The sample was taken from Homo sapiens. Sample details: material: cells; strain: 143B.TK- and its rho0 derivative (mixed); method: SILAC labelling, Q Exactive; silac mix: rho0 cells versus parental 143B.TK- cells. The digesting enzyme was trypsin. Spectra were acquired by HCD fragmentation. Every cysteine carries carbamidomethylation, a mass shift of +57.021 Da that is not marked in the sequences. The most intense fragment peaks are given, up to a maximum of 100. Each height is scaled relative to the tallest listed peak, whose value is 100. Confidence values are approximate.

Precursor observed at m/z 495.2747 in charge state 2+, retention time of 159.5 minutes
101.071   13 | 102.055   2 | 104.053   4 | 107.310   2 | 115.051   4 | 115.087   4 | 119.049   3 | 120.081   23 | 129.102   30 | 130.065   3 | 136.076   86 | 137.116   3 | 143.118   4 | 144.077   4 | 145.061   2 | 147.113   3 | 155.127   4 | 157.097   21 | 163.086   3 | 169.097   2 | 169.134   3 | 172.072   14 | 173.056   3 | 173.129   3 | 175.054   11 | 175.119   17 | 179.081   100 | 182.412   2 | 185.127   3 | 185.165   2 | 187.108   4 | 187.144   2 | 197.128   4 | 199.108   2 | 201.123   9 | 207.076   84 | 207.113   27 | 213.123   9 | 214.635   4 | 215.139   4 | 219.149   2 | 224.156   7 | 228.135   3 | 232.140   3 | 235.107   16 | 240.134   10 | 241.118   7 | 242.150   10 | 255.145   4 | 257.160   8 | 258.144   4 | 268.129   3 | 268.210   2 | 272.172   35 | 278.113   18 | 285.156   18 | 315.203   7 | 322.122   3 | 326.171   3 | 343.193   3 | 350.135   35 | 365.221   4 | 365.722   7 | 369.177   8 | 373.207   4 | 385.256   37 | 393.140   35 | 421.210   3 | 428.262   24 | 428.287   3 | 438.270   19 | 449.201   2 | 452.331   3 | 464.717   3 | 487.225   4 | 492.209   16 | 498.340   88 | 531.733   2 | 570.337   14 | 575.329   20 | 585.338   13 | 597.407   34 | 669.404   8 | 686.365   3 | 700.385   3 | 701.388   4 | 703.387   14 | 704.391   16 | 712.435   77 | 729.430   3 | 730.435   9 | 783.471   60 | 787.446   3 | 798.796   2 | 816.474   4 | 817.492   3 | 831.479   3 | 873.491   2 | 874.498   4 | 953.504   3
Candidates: {"(+43.01)-YADVIIPR": "very strong"}
Mods: carbamylation on the N-terminus | Theoretical neutral mass: 988.5342 Da | Cleavages seen: 7 of 7 | Order taken from the database: none
Labelled peaks: imm Y 136.08, y1+ 175.12, a1+ 179.08, b1+ 207.08, y2-NH3+ 255.15, y2+ 272.17, b2+ 278.11, y3+ 385.26, b3+ 393.14, b4+ 492.21, y4+ 498.34, y5+ 597.41, y6+ 712.44, y7+ 783.47